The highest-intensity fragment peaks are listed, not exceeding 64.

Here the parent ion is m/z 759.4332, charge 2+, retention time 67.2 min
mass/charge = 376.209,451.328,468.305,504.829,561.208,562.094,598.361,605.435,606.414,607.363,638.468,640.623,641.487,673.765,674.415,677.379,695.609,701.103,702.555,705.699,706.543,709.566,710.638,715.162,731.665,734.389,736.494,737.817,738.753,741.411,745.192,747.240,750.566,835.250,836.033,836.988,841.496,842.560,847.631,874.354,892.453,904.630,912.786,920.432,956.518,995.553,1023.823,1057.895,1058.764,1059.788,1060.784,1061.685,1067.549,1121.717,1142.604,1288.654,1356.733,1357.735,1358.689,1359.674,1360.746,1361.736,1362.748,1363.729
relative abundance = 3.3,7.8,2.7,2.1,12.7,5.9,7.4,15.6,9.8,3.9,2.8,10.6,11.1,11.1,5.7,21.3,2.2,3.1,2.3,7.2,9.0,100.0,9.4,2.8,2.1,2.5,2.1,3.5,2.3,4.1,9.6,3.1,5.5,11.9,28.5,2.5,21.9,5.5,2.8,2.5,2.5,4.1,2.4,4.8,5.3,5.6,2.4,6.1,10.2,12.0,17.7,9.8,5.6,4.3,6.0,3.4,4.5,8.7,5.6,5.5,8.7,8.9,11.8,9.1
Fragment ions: 451.328 [y1 +K(tmtpro)], 841.496 [y4 +GWF], 956.518 [y5 +D], 1142.604 [y7 +SV], 677.379 [b4], 734.389 [b5 +G], 1067.549 [b7 +WF]
Top candidate: (tmtpro)-ASVDGWFK(tmtpro)
Confidence: fairly high
Theoretical neutral mass: 1516.8535 Da
Share of listed intensity explained: 13%
Cleavages seen: 5 of 7
From protein: Protein kinase C beta type (PRKCB, P05771)
Location: 269-276
Species: Homo sapiens
Stretches of unproven order: S2-V3, W6-F7

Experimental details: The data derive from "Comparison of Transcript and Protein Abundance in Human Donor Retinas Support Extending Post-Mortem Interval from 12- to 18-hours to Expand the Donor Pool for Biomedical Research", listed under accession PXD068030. Species sampled: Homo sapiens. Experimental condition: material: retina (macular punch inferior to fovea); mixed in multiplex: post-mortem interval 12 h and 18 h, 7 donors; fraction: high pH fraction 32% acetonitrile. Proteins were proteolysed with trypsin. Fragmentation was carried out by CID, with Orbitrap Eclipse as the instrument.